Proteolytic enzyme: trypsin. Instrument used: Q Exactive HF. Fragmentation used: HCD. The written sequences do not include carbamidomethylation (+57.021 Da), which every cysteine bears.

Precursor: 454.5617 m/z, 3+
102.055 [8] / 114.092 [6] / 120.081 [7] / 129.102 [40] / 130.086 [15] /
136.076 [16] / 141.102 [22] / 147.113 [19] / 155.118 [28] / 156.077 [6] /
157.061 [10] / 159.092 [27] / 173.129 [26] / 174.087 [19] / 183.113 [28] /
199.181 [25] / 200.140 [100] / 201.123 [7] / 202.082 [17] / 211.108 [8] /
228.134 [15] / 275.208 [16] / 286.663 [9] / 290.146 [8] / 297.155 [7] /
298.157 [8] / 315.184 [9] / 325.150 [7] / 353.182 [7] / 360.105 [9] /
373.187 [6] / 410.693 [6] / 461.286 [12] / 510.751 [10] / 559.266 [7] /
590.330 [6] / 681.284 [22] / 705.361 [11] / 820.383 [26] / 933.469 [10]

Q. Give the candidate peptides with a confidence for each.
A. NINSLDDEWKK
Probability correct: 99%

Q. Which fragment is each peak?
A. 147.11 -> y1, 275.21 -> y2, 461.29 -> y3, 590.33 -> y4, 705.36 -> y5, 353.18 -> y5 2+, 820.38 -> y6, 410.69 -> y6 2+, 933.47 -> y7, 510.75 -> y8 2+, 228.13 -> b2, 129.10 -> y1-H2O, 130.09 -> y1-NH3, 286.66 -> y4-H2O 2+, 559.27 -> y9-NH3 2+, 211.11 -> b2-NH3, 325.15 -> b3-NH3, 200.14 -> a2, 173.13 -> int. SL-CO, 174.09 -> int. NS-CO, 183.11 -> int. SL-H2O, 201.12 -> int. SL, 202.08 -> int. NS, 315.18 -> int. WK, 360.11 -> int. DDE, 102.06 -> E immonium, 159.09 -> W immonium

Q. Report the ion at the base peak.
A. m/z 200.140 is assigned as a2, that is, the first 2 residues (NI), charge 1+, minus CO.

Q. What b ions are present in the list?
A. b2.

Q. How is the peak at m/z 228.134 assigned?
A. m/z 228.134 corresponds to b2, i.e. the first 2 residues (NI), charge 1+.